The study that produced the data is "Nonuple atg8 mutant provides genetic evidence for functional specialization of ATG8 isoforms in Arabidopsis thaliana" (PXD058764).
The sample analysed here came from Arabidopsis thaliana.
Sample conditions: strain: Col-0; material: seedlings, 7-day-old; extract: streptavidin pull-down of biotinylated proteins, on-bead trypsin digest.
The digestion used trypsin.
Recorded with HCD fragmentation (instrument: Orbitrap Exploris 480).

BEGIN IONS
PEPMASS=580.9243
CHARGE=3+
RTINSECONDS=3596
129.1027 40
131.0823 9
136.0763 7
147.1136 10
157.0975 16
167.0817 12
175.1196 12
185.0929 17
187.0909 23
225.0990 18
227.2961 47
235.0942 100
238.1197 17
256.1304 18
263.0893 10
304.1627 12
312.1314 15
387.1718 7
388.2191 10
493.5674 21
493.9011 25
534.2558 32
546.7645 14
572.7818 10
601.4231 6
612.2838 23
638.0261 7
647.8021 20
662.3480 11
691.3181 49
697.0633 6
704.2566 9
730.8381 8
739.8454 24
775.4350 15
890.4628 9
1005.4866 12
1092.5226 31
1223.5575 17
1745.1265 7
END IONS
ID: C(mmts)IPSAMSDDLKTEER
Est. probability: 0.99
PTMs: methylthio (MMTS) blocking on C1 | Formula: C69H117N19O27S3 | Calculated monoisotopic mass: 1739.7528 Da | Intensity explained: 72% | Precursor neutral mass: 1739.751 Da | Peptide ends: one end was not made by the enzyme
Fragment annotation: {"y(1)": 175.12, "y(2)": 304.16, "y(4)": 534.26, "y(5)": 662.35, "y(6)": 775.44, "y(6)^2": 388.22, "y(7)": 890.46, "y(8)": 1005.49, "y(9)": 1092.52, "y(9)^2": 546.76, "y(10)": 1223.56, "y(10)^2": 612.28, "y(11)^2": 647.80, "y(12)^2": 691.32, "y(13)^2": 739.85, "y(13)^3": 493.57, "b(2)": 263.09, "y(13)-H2O^2": 730.84, "a(2)": 235.09, "int. PS-CO": 157.10, "int. PS-H2O": 167.08, "int. PS": 185.09, "int. PSA-H2O": 238.12, "int. PSA": 256.13, "int. PSAM": 387.17, "y(13)^3 13C": 493.90}